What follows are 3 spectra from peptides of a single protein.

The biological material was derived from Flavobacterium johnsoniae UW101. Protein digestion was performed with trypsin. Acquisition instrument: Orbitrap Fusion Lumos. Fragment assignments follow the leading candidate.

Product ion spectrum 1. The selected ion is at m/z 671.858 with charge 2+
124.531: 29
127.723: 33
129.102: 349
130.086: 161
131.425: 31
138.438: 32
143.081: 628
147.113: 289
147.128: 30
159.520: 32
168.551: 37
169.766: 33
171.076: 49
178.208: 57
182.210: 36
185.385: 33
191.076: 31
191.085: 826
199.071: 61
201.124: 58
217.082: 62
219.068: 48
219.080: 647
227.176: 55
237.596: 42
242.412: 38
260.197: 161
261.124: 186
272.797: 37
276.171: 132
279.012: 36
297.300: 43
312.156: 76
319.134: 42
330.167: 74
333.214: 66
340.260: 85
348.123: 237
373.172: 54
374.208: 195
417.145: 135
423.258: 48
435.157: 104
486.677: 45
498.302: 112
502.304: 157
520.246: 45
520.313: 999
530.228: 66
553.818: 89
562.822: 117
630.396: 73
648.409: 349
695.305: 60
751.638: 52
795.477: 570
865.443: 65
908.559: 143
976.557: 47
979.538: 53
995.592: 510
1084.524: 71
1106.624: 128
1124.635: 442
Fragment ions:
- y1, 147.113
- y2, 260.197
- y3, 423.258
- y4, 520.313
- y5, 648.409
- y6, 795.477
- y7, 908.559
- y8, 995.592
- y8++, 498.302
- y9, 1124.635
- y9++, 562.822
- b2, 219.080
- b3, 348.123
- b4, 435.157
- b6, 695.305
- y1-H2O, 129.102
- y1-NH3, 130.086
- y4-H2O, 502.304
- y9-H2O, 1106.624
- y9-H2O++, 553.818
- b4-H2O, 417.145
- b5-H2O, 530.228
- a2, 191.085
- internal-ES-H2O, 199.071
- internal-SL, 201.124
- internal-ES, 217.082
- internal-PY, 261.124
- internal-FK, 276.171
- internal-ESL-H2O, 312.156
- internal-ESL, 330.167
- internal-PYI, 374.208
Peptide matches:
- SMESLFKPYIK (99%)

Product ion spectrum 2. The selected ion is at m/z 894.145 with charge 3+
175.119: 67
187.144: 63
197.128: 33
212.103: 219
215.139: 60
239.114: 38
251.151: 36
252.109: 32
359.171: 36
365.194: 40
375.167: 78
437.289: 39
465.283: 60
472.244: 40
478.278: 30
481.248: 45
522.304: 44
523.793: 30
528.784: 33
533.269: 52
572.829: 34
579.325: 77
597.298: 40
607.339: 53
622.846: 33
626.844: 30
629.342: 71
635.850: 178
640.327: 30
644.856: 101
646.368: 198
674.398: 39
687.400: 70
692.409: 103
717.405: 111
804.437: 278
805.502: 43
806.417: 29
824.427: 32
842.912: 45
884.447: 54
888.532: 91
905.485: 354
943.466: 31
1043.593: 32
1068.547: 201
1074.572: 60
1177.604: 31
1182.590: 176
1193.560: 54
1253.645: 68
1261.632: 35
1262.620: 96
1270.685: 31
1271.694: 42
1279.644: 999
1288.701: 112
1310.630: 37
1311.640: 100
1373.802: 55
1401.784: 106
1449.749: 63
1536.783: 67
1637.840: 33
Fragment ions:
- y1, 175.119
- y5, 646.368
- y6, 717.405
- y7, 804.437
- y8, 905.485
- y9, 1068.547
- y10, 1182.590
- y11, 1279.644
- y11++, 640.327
- y13, 1449.749
- y14, 1536.783
- y15, 1637.840
- b2, 215.139
- b4, 465.283
- b5, 579.325
- b6, 692.409
- b7, 805.502
- b9, 1043.593
- b9++, 522.304
- b10++, 572.829
- b12, 1288.701
- b12++, 644.856
- b13, 1401.784
- y5-NH3, 629.342
- y11-H2O, 1261.632
- y11-NH3, 1262.620
- b2-H2O, 197.128
- b6-H2O, 674.398
- b8-H2O, 888.532
- b11-H2O++, 607.339
- b12-H2O, 1270.685
- b12-H2O++, 635.850
- a2, 187.144
- a4, 437.289
- internal-PN, 212.103
- internal-TH, 239.114
- internal-IH, 251.151
- internal-HN, 252.109
- internal-PNF, 359.171
- internal-IHN, 365.194
- internal-PNY, 375.167
- internal-IHNL, 478.278
- b12-H2O iso1, 1271.694
Peptide matches:
- ITIHNLLTHTSGIPNYTSAPNFLR (99%)

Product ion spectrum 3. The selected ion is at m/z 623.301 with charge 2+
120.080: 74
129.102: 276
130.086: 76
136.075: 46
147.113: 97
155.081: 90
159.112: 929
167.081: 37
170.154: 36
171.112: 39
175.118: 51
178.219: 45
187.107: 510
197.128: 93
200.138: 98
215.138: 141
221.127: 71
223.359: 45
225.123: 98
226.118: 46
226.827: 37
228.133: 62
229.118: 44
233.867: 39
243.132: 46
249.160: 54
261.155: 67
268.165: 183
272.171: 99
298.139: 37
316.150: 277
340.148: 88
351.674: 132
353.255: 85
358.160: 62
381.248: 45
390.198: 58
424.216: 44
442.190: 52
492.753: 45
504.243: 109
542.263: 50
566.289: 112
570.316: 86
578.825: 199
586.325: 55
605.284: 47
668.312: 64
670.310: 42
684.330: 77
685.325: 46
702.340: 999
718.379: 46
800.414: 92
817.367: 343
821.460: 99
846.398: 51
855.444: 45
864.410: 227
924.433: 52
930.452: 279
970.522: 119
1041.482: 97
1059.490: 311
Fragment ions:
- y1, 147.113
- y3, 261.155
- y4, 390.198
- y5, 504.243
- y6, 605.284
- y7, 702.340
- y7++, 351.674
- y8, 817.367
- y9, 930.452
- y10, 1059.490
- b2, 187.107
- b3, 316.150
- y1-H2O, 129.102
- y1-NH3, 130.086
- y7-H2O, 684.330
- y10-H2O, 1041.482
- b3-H2O, 298.139
- a2, 159.112
- internal-EL-CO, 215.138
- internal-EL-H2O, 225.123
- internal-VE, 229.118
- internal-EL, 243.132
- internal-ELD-H2O, 340.148
- internal-ELD, 358.160
- internal-PTNE, 442.190
Peptide matches:
- SVELDPTNEGGK (99%)

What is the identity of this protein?
Beta-lactamase peptidase family S12 (Fjoh_0500, A5FMN5).

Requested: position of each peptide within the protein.
ITIHNLLTHTSGIPNYTSAPNFLR (122-145), SMESLFKPYIK (277-287), SVELDPTNEGGK (464-475).

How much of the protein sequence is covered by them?
Coverage 10% (47/487 residues).